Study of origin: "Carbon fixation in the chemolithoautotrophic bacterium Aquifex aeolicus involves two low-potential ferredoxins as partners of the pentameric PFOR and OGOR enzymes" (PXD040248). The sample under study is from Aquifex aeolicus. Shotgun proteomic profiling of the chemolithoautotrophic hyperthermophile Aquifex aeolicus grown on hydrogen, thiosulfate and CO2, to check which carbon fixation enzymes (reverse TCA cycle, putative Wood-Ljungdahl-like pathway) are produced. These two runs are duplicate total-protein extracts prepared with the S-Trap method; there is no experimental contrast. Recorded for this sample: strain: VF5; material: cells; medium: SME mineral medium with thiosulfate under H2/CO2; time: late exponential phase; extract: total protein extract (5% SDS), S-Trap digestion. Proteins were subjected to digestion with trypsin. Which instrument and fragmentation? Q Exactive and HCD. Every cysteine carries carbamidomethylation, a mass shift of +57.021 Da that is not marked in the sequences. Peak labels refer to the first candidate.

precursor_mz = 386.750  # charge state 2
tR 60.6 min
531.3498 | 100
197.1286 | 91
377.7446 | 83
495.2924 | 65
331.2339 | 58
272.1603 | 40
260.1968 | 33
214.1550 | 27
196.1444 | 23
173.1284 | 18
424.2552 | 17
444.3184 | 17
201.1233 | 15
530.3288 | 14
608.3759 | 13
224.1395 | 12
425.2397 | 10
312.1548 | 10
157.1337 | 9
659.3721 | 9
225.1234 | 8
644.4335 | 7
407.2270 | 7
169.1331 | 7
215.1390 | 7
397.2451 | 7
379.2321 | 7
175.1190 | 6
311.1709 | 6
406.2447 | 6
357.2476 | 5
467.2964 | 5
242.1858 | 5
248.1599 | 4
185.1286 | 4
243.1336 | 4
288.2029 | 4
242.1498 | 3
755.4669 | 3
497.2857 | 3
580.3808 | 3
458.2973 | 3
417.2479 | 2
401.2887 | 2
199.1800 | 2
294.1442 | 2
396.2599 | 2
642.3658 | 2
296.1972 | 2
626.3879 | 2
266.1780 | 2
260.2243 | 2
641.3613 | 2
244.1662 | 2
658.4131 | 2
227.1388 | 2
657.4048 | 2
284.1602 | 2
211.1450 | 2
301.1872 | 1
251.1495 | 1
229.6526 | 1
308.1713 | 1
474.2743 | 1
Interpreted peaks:
  260.1968 y2+ +IK
  331.2339 y3+ +A
  444.3184 y4+ +L
  531.3498 y5+ +S
  266.1780 y5++
  644.4335 y6+ +I
  242.1498 b2+ +QI
  626.3879 b6+
  242.1858 y2-H2O+
  224.1395 b2-H2O+
  225.1234 b2-NH3+
  311.1709 b3-H2O+
  312.1548 b3-NH3+
  424.2552 b4-H2O+
  425.2397 b4-NH3+
  495.2924 b5-H2O+
  608.3759 b6-H2O+
  214.1550 a2+
  301.1872 a3+
  377.7446 precursor-H2O++
  157.1337 int(LA-CO)
  173.1284 int(IS-CO)
  185.1286 int(LA)
  201.1233 int(IS)
  272.1603 int(SLA)
Ranked matches:
1. QISLAIK (confidence 50%)
2. QLSIAIK (confidence 50%)
The sequence fits with Ile and with Leu.
Measured neutral mass: 771.485 Da